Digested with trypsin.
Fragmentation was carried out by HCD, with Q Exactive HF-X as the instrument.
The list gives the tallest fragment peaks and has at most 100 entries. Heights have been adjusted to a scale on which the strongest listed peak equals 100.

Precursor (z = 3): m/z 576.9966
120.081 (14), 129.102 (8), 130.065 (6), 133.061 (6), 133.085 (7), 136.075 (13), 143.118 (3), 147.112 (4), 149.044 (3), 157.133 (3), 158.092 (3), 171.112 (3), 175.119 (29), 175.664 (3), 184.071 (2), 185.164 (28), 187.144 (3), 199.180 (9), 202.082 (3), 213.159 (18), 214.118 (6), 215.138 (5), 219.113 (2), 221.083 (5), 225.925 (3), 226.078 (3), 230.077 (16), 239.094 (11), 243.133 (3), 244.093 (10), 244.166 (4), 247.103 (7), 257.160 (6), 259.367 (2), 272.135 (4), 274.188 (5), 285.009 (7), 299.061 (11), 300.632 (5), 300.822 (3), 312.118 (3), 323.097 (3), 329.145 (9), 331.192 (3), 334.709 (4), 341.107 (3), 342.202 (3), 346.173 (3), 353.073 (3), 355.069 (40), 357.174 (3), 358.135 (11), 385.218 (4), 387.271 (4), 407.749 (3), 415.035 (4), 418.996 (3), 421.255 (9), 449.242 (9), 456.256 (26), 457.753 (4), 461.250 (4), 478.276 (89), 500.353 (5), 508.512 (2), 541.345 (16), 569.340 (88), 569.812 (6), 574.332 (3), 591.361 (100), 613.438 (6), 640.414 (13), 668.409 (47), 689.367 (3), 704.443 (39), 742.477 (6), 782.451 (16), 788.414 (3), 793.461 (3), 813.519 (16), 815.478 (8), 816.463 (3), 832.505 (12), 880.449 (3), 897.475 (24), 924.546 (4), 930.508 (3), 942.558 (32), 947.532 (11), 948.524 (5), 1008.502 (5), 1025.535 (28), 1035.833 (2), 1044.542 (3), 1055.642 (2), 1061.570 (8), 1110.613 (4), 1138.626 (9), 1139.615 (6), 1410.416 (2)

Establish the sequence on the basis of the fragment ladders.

The precursor's neutral mass is 1727.968 Da, given m/z 576.9966 and charge 3+.

Starting from water plus a proton (19.018), the y series reads from the C-terminus:
y1 175.119: +156.101 = R
y2 274.188: +99.069 = V
y3 421.255: +147.067 = F
y4 478.276: +57.021 = G
y5 591.361: +113.085 = L/I
y6 704.443: +113.082 = L/I
y7 832.505: +128.062 = Q
y8 947.532: +115.027 = D
y9 1061.570: +114.038 = N
From the last y ion up to MH+: 667.41 = unidentified residues

In the b series, reading runs from the N-terminus and begins at a proton (1.007):
b2 272.135: +271.128 = a gap that may be D + R (this step gives no order)
b3 385.218: +113.083 = L/I
b4 456.256: +71.038 = A
b5 569.340: +113.084 = L/I
b6 668.409: +99.069 = V
b7 782.451: +114.042 = N
b8 897.475: +115.024 = D
b9 1025.535: +128.060 = Q
b10 1138.626: +113.091 = L/I

Sequence with mass gaps: <gap 271.128>LALVNDQLLGFVR. Any L could be I.

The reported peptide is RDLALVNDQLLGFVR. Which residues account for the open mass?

271.128 Da is RD, whose residues add up to 271.128.
Calculated mass 1727.968 Da; observed 1727.968 Da.

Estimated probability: 99%
Annotated peaks: {"Imm-F": 120.08, "LG-CO internal": 143.12, "y(1)-NH3+": 158.09, "LG internal": 171.11, "y(1)+": 175.12, "ND-CO internal": 202.08, "VN internal": 214.12, "ND internal": 230.08, "DQ internal": 244.09, "y(2)-NH3+": 257.16, "b(2)+": 272.14, "y(2)+": 274.19, "VND internal": 329.15, "b(6)++": 334.71, "DQL internal": 357.17, "NDQ internal": 358.14, "b(3)+": 385.22, "y(3)+": 421.26, "b(8)++": 449.24, "b(4)+": 456.26, "y(4)-NH3+": 461.25, "y(4)+": 478.28, "a(5)+": 541.35, "b(5)+": 569.34, "b(10)++": 569.81, "y(5)-NH3+": 574.33, "y(5)+": 591.36, "a(6)+": 640.41, "b(6)+": 668.41, "y(6)+": 704.44, "b(7)+": 782.45, "y(7)-NH3+": 815.48, "y(7)+": 832.51, "b(8)-NH3+": 880.45, "b(8)+": 897.48, "y(8)-NH3+": 930.51, "y(8)+": 947.53, "b(9)-NH3+": 1008.50, "b(9)+": 1025.54, "y(9)-NH3+": 1044.54, "y(9)+": 1061.57, "b(10)+": 1138.63}
Probably co-isolated: VLEAELLVLR (2+, m/z 577.86): b(2)+ 213.16, b(3)+ 342.20, y(3)+ 387.27, y(4)+ 500.35, y(5)+ 613.44, y(6)+ 742.48, y(7)+ 813.52, y(8)+ 942.56, y(9)+ 1055.64